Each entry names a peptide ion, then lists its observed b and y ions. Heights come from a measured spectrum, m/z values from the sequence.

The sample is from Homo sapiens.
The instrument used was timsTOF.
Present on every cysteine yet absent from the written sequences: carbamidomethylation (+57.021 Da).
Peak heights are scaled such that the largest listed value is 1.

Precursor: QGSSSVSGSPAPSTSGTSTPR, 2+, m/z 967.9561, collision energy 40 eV
x=705.353 y=0.714 <y7>, x=777.337 y=0.758 <b9>, x=806.400 y=0.758 <y8>, x=945.427 y=1.000 <b11>, x=990.485 y=0.539 <y10>
x=1158.575 y=0.923 <y12>, x=1389.661 y=0.505 <y15>

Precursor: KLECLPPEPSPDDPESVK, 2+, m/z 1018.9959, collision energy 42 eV
x=371.229 y=1.000 <b3>, x=559.309 y=0.583 <y5>, x=644.344 y=0.802 <b5>, x=674.336 y=0.875 <y6>, x=1393.648 y=0.521 <y13>
x=1478.683 y=0.521 <b13>

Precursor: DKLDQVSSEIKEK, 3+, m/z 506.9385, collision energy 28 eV
x=244.129 y=0.405 <b2>, x=300.653 y=0.587 <b5 2+>, x=357.213 y=0.307 <b3>, x=393.703 y=0.654 <b7 2+>, x=404.250 y=0.650 <y3>
x=410.724 y=0.572 <y7 2+>, x=437.219 y=0.089 <b8 2+>, x=460.258 y=0.572 <y8 2+>, x=472.240 y=0.307 <b4>, x=517.334 y=0.518 <y4>
x=524.288 y=0.451 <y9 2+>, x=581.801 y=0.300 <y10 2+>, x=600.299 y=1.000 <b5>, x=638.343 y=0.595 <y11 2+>, x=646.377 y=0.300 <y5>
x=699.367 y=0.455 <b6>, x=733.409 y=0.234 <y6>, x=786.399 y=0.276 <b7>, x=820.441 y=0.930 <y7>, x=873.431 y=0.269 <b8>
x=919.509 y=0.202 <y8>, x=1002.474 y=0.163 <b9>, x=1047.568 y=0.156 <y9>

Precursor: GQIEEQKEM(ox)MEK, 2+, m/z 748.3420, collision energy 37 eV
x=428.214 y=0.220 <b4>, x=685.315 y=1.000 <b6>, x=811.369 y=0.379 <y6>, x=813.410 y=0.402 <b7>, x=939.427 y=0.523 <y7>
x=942.453 y=0.273 <b8>, x=1068.470 y=0.651 <y8>, x=1197.513 y=0.258 <y9>, x=1310.597 y=0.606 <y10>

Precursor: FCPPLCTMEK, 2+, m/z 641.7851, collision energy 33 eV
x=308.106 y=0.938 <b2>, x=508.244 y=0.385 <y4>, x=668.274 y=0.938 <y5>, x=781.358 y=0.469 <y6>, x=878.411 y=1.000 <y7>
x=975.464 y=0.562 <y8>, x=1007.415 y=0.740 <b8>

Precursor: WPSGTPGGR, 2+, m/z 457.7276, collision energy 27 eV
x=284.139 y=0.159 <b2>, x=289.162 y=0.285 <y3>, x=371.171 y=0.215 <b3>, x=386.215 y=0.441 <y4>, x=487.262 y=0.266 <y5>
x=544.284 y=0.515 <y6>, x=631.316 y=0.449 <y7>, x=728.369 y=1.000 <y8>

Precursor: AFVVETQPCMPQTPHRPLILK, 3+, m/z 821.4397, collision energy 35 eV
x=219.113 y=0.424 <b2>, x=318.181 y=0.461 <b3>, x=373.281 y=0.521 <y3>, x=417.250 y=0.654 <b4>, x=546.292 y=0.212 <b5>
x=647.340 y=0.290 <b6>, x=650.398 y=0.346 <y11 2+>, x=715.919 y=0.479 <y12 2+>, x=739.519 y=0.221 <y6>, x=775.398 y=0.373 <b7>
x=795.934 y=0.323 <y13 2+>, x=844.460 y=1.000 <y14 2+>, x=872.451 y=0.484 <b8>, x=908.490 y=0.599 <y15 2+>, x=940.451 y=0.230 <b16 2+>
x=959.013 y=0.286 <y16 2+>, x=1023.535 y=0.221 <y17 2+>, x=1073.069 y=0.696 <y18 2+>, x=1122.603 y=0.456 <y19 2+>, x=1163.522 y=0.161 <b10>
x=1299.790 y=0.267 <y11>, x=1430.830 y=0.378 <y12>

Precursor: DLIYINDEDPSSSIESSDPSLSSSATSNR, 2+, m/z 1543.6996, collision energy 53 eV
x=289.162 y=0.844 <y2>, x=376.194 y=0.896 <y3>, x=505.266 y=0.562 <b4>, x=722.343 y=0.625 <y7>, x=809.375 y=0.875 <y8>
x=1106.544 y=0.521 <y11>, x=1221.571 y=0.302 <y12>, x=1395.635 y=1.000 <y14>

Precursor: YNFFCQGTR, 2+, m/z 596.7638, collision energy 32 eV
x=276.167 y=0.124 <y2>, x=278.114 y=0.358 <b2>, x=333.188 y=0.381 <y3>, x=425.182 y=0.199 <b3>, x=461.247 y=0.197 <y4>
x=621.277 y=1.000 <y5>, x=768.346 y=0.602 <y6>, x=915.414 y=0.799 <y7>, x=1029.457 y=0.224 <y8>

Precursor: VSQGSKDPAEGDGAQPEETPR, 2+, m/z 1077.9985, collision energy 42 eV
x=587.315 y=1.000 <b6>, x=702.342 y=0.946 <b7>, x=984.474 y=0.750 <y9>, x=1156.523 y=0.839 <y11>, x=1171.523 y=0.625 <b12>
x=1453.655 y=0.589 <y14>

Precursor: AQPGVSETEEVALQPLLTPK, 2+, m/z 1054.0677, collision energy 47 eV
x=345.213 y=0.733 <y3>, x=453.246 y=0.569 <b5>, x=668.434 y=1.000 <y6>, x=669.320 y=0.638 <b7>, x=796.493 y=0.621 <y7>
x=899.411 y=0.431 <b9>, x=909.577 y=0.767 <y8>, x=980.614 y=0.224 <y9>, x=1079.682 y=0.466 <y10>, x=1127.521 y=0.664 <b11>
x=1198.559 y=0.440 <b12>, x=1208.725 y=0.310 <y11>, x=1311.643 y=0.664 <b13>, x=1337.767 y=0.354 <y12>, x=1438.815 y=0.466 <y13>
x=1439.701 y=0.396 <b14>, x=1567.858 y=0.509 <y14>, x=1654.890 y=0.371 <y15>

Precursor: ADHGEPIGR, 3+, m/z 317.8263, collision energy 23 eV
x=232.140 y=0.408 <y2>, x=324.130 y=0.992 <b3>, x=345.224 y=0.237 <y3>, x=381.152 y=0.870 <b4>, x=383.204 y=0.489 <y7 2+>
x=440.717 y=0.496 <y8 2+>, x=442.277 y=0.462 <y4>, x=510.194 y=1.000 <b5>, x=571.320 y=0.244 <y5>, x=607.247 y=0.095 <b6>
x=628.341 y=0.477 <y6>

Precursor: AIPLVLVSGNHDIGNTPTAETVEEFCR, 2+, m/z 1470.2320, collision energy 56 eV
x=482.218 y=1.000 <y3>, x=611.261 y=0.794 <y4>, x=706.486 y=0.784 <b7>, x=740.303 y=0.485 <y5>, x=940.419 y=0.887 <y7>
x=964.583 y=0.639 <b10>, x=1216.668 y=0.402 <b12>